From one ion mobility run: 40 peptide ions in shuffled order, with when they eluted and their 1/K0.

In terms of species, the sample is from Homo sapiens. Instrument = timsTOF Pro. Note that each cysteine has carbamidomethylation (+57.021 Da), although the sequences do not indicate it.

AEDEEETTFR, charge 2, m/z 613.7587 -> 1/K0 0.894, RT 26.7 min
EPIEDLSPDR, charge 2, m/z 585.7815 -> 1/K0 0.878, RT 40.4 min
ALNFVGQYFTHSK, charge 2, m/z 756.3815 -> 1/K0 1.064, RT 59.3 min
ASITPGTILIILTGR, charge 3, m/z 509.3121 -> 1/K0 0.852, RT 104.0 min
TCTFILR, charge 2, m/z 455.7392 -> 1/K0 0.817, RT 44.0 min
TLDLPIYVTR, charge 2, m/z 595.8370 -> 1/K0 0.912, RT 69.8 min
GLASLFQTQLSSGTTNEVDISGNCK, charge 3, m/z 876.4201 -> 1/K0 1.083, RT 78.9 min
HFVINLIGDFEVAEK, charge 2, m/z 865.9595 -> 1/K0 1.109, RT 84.2 min
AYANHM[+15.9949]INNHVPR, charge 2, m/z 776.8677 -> 1/K0 1.070, RT 20.5 min
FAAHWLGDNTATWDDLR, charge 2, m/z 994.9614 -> 1/K0 1.197, RT 70.6 min
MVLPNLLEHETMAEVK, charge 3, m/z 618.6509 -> 1/K0 0.922, RT 72.1 min
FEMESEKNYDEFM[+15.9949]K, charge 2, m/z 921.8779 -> 1/K0 1.089, RT 44.0 min
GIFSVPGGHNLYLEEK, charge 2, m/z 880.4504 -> 1/K0 1.154, RT 62.9 min
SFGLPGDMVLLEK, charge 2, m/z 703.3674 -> 1/K0 0.986, RT 83.0 min
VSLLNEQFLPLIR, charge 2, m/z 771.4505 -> 1/K0 1.032, RT 94.3 min
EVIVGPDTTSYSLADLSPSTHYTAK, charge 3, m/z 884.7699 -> 1/K0 1.079, RT 69.6 min
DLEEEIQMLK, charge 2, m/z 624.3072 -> 1/K0 0.941, RT 73.8 min
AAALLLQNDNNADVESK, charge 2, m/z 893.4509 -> 1/K0 1.102, RT 47.5 min
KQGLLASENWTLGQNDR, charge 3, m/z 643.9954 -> 1/K0 0.850, RT 53.3 min
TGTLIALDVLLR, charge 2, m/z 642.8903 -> 1/K0 0.944, RT 93.8 min
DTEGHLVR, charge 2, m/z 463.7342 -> 1/K0 0.810, RT 13.9 min
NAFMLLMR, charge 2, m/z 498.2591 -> 1/K0 0.841, RT 70.4 min
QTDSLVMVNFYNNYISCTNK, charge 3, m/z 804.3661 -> 1/K0 0.956, RT 83.7 min
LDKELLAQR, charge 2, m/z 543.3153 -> 1/K0 0.887, RT 29.7 min
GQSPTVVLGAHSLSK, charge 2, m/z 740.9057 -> 1/K0 1.059, RT 38.9 min
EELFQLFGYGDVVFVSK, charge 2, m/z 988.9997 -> 1/K0 1.171, RT 103.7 min
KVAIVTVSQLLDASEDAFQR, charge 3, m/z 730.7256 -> 1/K0 0.925, RT 88.4 min
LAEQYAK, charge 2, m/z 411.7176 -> 1/K0 0.789, RT 17.4 min
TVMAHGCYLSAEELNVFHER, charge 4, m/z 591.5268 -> 1/K0 0.929, RT 60.8 min
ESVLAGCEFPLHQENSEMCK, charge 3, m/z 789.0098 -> 1/K0 0.916, RT 55.8 min
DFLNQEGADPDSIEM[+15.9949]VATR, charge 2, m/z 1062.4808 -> 1/K0 1.208, RT 68.4 min
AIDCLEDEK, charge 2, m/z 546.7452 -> 1/K0 0.864, RT 30.2 min
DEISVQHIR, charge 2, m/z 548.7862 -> 1/K0 0.879, RT 30.3 min
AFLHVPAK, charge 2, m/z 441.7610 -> 1/K0 0.825, RT 31.8 min
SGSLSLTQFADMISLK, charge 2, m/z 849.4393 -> 1/K0 1.098, RT 96.7 min
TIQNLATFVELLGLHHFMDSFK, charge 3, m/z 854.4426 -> 1/K0 1.056, RT 105.6 min
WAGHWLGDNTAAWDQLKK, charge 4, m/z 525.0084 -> 1/K0 0.892, RT 60.5 min
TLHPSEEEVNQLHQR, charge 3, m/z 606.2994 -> 1/K0 0.917, RT 29.2 min
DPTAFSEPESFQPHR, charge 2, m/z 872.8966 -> 1/K0 1.069, RT 47.7 min
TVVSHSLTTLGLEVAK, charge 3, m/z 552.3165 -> 1/K0 0.867, RT 57.9 min